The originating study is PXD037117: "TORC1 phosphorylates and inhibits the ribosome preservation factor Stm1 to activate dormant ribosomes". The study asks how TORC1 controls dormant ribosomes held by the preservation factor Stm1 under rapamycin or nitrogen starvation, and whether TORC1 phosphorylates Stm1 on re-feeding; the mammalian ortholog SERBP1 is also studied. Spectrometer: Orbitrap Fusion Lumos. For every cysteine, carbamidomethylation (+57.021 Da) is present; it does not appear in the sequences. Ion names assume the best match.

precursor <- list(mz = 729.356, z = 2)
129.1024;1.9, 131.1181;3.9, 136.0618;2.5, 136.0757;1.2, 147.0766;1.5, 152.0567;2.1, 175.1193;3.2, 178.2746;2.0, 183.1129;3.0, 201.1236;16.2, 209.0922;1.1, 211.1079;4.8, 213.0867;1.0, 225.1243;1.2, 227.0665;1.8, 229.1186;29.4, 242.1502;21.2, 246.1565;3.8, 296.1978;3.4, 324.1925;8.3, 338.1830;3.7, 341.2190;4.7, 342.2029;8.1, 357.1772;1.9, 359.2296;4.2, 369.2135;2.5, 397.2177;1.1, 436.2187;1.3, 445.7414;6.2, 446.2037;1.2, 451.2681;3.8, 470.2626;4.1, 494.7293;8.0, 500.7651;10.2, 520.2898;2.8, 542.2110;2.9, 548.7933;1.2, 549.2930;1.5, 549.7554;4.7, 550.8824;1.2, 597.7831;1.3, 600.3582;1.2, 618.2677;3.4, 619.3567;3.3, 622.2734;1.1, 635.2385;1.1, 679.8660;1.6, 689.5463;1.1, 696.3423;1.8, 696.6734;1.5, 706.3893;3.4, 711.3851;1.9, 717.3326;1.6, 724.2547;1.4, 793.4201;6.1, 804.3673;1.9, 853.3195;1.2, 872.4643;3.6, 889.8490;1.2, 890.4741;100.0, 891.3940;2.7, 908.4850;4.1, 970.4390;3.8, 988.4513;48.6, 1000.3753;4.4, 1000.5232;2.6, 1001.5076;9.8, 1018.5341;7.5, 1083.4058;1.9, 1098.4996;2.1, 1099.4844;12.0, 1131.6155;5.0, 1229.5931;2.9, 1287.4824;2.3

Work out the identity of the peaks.
  890.4741 y8-H3PO4
  988.4513 y8
  229.1186 b2
  242.1502 int. IQ
  201.1236 a2
  1099.4844 y9-NH3
  324.1925 b3-H2O
  342.2029 b3
  494.7293 y8 2+
  1018.5341 y9-H3PO4
  445.7414 y8-H3PO4 2+
  793.4201 y7-H3PO4
  1131.6155 y10-H3PO4
  211.1079 b2-H2O
  549.7554 y9-H2O 2+
  341.2190 int. VIQ
  470.2626 b4
  970.4390 y8-H2O
  451.2681 y3
  338.1830 y2
  706.3893 y6-H3PO4
  618.2677 y4
  619.3567 y5-H3PO4
  175.1193 y1
  1229.5931 y10
  520.2898 y4-H3PO4
  891.3940 y7
  1098.4996 y9-H2O
  804.3673 y6
  717.3326 y5
  446.2037 y7 2+
  136.0757 imm Y
  397.2177 y7-H3PO4 2+

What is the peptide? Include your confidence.
EVIQPSSVS[Phospho]LYR
ID confidence: very strong

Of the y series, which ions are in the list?
y1, y2, y3, y4, y5, y6, y7, y8 and y10.

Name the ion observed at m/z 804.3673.
Ion: y6. m/z: 804.3673. Corresponds to the last 6 residues (SVSLYR), charge 1+.